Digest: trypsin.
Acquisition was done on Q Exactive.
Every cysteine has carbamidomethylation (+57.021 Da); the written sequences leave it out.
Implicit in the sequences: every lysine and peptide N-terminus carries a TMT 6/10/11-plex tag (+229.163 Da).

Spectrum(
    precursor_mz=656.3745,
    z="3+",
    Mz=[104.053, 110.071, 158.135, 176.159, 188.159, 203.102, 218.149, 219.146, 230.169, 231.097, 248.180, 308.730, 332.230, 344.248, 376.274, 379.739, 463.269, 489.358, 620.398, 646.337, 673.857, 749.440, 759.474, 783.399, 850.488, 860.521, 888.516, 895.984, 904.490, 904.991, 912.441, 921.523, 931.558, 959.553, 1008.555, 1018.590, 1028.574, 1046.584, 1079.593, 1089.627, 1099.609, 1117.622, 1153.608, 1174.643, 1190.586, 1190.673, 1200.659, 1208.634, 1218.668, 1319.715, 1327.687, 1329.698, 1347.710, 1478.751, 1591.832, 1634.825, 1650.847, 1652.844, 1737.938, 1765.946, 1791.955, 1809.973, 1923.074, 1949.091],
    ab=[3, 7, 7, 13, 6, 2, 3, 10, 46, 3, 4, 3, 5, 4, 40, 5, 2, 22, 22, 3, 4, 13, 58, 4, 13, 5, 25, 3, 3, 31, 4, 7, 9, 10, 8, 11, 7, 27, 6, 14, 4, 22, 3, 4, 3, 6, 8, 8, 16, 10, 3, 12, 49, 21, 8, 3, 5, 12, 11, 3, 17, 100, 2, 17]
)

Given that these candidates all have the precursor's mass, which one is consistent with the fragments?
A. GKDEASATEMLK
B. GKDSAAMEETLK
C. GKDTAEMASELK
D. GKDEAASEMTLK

It's A: GKDEASATEMLK.

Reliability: 0.99
Ions assigned: b3 (759.47), b9 (1347.71), cleaved tag (230.17), y1 (376.27), b6 (1046.58), b4 (888.52), b7 (1117.62), y2 (489.36), y3 (620.40), b10 (1478.75), b8 (1218.67), a7 (1089.63), y4 (749.44), y5 (850.49), b9-H2O (1329.70), a6 (1018.59), b5 (959.55), a9 (1319.72), a5 (931.56), b8-H2O (1200.66), y9 (1208.63), b11 (1591.83), y7 (1008.56), y6 (921.52), b6-H2O (1028.57), a8 (1190.67), y8 (1079.59), a4 (860.52), b7-H2O (1099.61), y6-NH3 (904.49), imm. M (104.05), internal TE (231.10), internal TE-CO (203.10)